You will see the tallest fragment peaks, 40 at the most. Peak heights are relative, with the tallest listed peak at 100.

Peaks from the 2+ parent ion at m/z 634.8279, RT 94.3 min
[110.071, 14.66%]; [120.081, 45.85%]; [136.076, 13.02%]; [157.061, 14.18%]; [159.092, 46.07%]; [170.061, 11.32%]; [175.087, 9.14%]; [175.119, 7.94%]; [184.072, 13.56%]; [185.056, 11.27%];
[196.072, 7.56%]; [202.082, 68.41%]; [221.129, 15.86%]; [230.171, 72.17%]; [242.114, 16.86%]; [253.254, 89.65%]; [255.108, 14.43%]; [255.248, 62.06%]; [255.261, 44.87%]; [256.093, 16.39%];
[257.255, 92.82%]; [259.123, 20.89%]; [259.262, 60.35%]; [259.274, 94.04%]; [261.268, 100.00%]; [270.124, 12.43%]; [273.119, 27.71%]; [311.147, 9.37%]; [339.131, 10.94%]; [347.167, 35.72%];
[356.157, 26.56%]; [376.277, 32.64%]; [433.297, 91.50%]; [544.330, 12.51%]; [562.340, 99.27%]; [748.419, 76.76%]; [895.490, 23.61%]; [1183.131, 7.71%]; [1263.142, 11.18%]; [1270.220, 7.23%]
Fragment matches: [(376.277, "y(1)"), (433.297, "y(2)"), (562.340, "y(3)"), (748.419, "y(4)"), (895.490, "y(5)"), (202.082, "b(2)"), (273.119, "b(3)"), (544.330, "y(3)-H2O"), (184.072, "b(2)-H2O"), (185.056, "b(2)-NH3"), (255.108, "b(3)-H2O"), (256.093, "b(3)-NH3"), (356.157, "b(4)-H2O"), (120.081, "imm(F)"), (159.092, "imm(W)"), (230.171, "tag ion")]
Peptide candidates: {"NSATFWEGK[+229.1629]": 0.99}
PTMs: a TMT 6/10/11-plex tag on K9
Formula: C55[13C]4H86N13[15N]O17
Theoretical neutral mass: 1267.6400 Da
Matched intensity: 47%
Cleavages seen: 7 of 8
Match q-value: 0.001
Protein: threonine--tRNA ligase (MGAL_10B042601, A0A8B6C556)
Taxon: Mytilus galloprovincialis
Neutral mass: 1267.641 Da
Order taken from the database: N1-S2

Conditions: The analysed material came from Mytilus galloprovincialis. The sample: run type: fraction series; material: hemocytes; tmt mix: 5 control and 5 Vibrio splendidus infected pools; fraction: high pH fraction 4. Cleaved with trypsin. These spectra were measured on LTQ Orbitrap Elite.